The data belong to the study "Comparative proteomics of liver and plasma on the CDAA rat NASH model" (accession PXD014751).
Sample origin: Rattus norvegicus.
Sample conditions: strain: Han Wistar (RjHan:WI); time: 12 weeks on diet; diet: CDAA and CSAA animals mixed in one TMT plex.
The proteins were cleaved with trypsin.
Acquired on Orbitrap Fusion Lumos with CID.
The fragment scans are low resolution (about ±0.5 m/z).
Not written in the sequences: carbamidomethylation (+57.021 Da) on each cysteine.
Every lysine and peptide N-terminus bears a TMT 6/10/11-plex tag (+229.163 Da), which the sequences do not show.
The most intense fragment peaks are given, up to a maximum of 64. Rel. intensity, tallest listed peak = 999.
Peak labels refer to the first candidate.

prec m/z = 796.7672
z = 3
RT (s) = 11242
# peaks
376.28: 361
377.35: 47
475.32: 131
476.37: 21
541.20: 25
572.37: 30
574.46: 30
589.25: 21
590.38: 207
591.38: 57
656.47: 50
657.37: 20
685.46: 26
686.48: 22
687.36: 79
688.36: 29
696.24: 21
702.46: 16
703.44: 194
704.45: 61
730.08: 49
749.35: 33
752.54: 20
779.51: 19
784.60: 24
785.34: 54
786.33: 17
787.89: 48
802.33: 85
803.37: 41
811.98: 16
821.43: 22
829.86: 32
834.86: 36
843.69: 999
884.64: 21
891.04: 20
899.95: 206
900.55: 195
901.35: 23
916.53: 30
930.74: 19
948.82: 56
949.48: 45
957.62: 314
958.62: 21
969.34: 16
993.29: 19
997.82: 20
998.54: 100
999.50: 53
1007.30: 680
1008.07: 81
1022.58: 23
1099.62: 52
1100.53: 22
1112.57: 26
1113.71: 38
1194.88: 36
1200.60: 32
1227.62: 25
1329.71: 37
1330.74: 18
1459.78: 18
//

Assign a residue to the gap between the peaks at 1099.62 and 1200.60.
The observed gap, 100.98, agrees with the residue mass of threonine (T), 101.05.

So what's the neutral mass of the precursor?
First m/z − 1.00728, then × 3: 2387.280 Da.

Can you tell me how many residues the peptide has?
17 amino acid residues.

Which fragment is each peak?
376.28 → y1 +K
475.32 → y2 +V
590.38 → y3 +D
703.44 → y4 +L
687.36 → b4
802.33 → b5 +D
998.54 → b7 +PV
1099.62 → b8 +T
1200.60 → b9 +T
1329.71 → b10 +E
730.08 → b11++ +E
843.69 → b13++ +QV
899.95 → b14++ +L
957.62 → b15++ +D
1007.30 → b16++ +V
572.37 → y3-H2O
685.46 → y4-H2O
784.60 → y5-H2O
656.47 → b10-H2O++
891.04 → b14-H2O++
377.35 → y1 M+1
476.37 → y2 M+1
591.38 → y3 M+1
688.36 → b4 M+1
704.45 → y4 M+1
803.37 → b5 M+1
999.50 → b7 M+1
1100.53 → b8 M+1
1330.74 → b10 M+1

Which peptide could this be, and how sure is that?
NTELDPVTTEEQVLDVK (99%)

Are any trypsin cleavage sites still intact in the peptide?
The peptide contains none.

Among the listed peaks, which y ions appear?
y1, y2, y3 and y4.